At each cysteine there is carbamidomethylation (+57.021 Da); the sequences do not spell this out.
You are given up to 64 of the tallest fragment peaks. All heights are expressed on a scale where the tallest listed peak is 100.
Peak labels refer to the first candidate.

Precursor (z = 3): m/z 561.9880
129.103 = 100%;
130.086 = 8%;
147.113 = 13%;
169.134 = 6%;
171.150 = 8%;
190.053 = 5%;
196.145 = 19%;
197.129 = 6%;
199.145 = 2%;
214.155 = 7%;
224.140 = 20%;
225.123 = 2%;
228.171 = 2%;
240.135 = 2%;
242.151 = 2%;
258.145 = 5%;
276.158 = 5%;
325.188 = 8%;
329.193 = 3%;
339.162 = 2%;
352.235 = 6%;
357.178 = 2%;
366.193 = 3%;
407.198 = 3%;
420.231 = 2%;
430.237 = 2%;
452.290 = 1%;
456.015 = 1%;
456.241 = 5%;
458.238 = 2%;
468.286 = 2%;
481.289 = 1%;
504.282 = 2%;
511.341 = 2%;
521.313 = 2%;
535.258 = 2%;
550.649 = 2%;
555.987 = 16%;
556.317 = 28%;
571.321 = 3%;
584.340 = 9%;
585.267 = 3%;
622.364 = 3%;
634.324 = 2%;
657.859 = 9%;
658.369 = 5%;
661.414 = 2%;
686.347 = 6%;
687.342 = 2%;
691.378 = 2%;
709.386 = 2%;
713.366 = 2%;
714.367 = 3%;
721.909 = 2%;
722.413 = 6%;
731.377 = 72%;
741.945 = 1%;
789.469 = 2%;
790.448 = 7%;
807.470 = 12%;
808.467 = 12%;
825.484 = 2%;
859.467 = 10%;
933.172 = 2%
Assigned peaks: 129.10 [y1-H2O] | 130.09 [y1-NH3] | 147.11 [y1] | 169.13 [int PV-CO] | 197.13 [int PV] | 214.16 [a2] | 224.14 [b2-H2O] | 225.12 [b2-NH3] | 228.17 [int VK] | 242.15 [b2] | 258.15 [y2-H2O] | 276.16 [y2] | 325.19 [int PVQ] | 352.24 [b3-H2O] | 357.18 [int PTAS] | 366.19 [y6²⁺] | 407.20 [y3] | 430.24 [y7²⁺] | 468.29 [b9-H2O²⁺] | 535.26 [y4] | 555.99 [precursor-H2O³⁺] | 556.32 [precursor-NH3³⁺] | 584.34 [int PTASVK] | 622.36 [b6-NH3] | 634.32 [y5] | 657.86 [y12²⁺] | 709.39 [b7-NH3] | 713.37 [y6-H2O] | 721.91 [y13²⁺] | 731.38 [y6] | 807.47 [b8-H2O] | 808.47 [b8-NH3] | 825.48 [b8] | 859.47 [y7]
Leading candidate: QLKPTASVKPVQMEK (99%)
Mods: none
Elemental formula: C74H130N20O22S
Monoisotopic mass: 1682.9389 Da
Explained intensity: 78%
Cleavages seen: 9 of 14
Organism: Homo sapiens

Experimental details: The biological source of the sample is Homo sapiens. Peptides were generated by digestion with trypsin. Fragmentation method: HCD.